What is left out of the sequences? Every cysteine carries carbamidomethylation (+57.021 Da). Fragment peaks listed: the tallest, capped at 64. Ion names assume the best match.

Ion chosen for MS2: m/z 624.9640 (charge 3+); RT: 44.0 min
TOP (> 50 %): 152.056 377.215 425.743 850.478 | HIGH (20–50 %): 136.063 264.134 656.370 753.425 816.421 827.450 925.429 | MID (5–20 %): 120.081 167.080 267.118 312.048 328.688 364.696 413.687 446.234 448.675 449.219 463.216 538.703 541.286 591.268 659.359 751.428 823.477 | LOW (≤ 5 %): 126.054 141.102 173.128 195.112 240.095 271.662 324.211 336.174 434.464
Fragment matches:
446.23 y4
656.37 y6
328.69 y6++
753.43 y7
377.22 y7++
850.48 y8
425.74 y8++
591.27 b5
925.43 b9-H3PO4
463.22 b9-H3PO4++
195.11 int(PP)
What it could be:
  VPS[+79.9663]RAPS[+79.9663]PAPPPLPSSR (90%)
Monoisotopic mass: 1871.8696 Da | Precursor mass error: +0.3 ppm | Explained intensity: 55% | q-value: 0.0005 | Protein's organism: Homo sapiens | Observed mass: 1871.870 Da

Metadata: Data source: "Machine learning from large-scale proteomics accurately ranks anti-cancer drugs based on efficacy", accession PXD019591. The sample was taken from Homo sapiens. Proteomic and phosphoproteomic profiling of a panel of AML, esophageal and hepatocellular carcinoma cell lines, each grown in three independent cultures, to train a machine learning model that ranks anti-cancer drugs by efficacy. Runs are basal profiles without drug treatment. The sample: material: cancer cell line. Enzyme used for proteolysis: trypsin. Measurements were performed with Q Exactive Plus as the instrument.